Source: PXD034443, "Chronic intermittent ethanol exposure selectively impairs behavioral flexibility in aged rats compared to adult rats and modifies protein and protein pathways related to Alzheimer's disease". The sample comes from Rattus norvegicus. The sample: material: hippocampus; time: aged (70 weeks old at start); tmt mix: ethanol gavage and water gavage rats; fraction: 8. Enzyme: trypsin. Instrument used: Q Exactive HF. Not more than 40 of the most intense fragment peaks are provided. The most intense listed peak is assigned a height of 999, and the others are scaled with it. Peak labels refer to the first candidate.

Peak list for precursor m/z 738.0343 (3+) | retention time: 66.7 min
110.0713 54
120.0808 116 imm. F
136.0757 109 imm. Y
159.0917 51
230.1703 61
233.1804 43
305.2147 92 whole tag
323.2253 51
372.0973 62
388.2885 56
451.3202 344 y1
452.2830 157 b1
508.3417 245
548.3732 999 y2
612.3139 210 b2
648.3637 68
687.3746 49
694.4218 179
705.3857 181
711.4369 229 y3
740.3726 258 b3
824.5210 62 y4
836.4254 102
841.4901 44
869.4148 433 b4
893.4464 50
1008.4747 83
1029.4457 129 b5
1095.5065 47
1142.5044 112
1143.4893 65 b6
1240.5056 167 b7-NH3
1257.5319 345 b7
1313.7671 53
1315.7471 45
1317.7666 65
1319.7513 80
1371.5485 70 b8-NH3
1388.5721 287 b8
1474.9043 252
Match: [+304.2071]-FC[+57.0215]QEC[+57.0215]NNMLYPK[+304.2071], 0.99
Molecular formula: C84[13C]14H152N20[15N]4O27S3; Calculated mass: 2211.0772 Da; Cleavages seen: 11 of 11; Observed mass: 2211.081 Da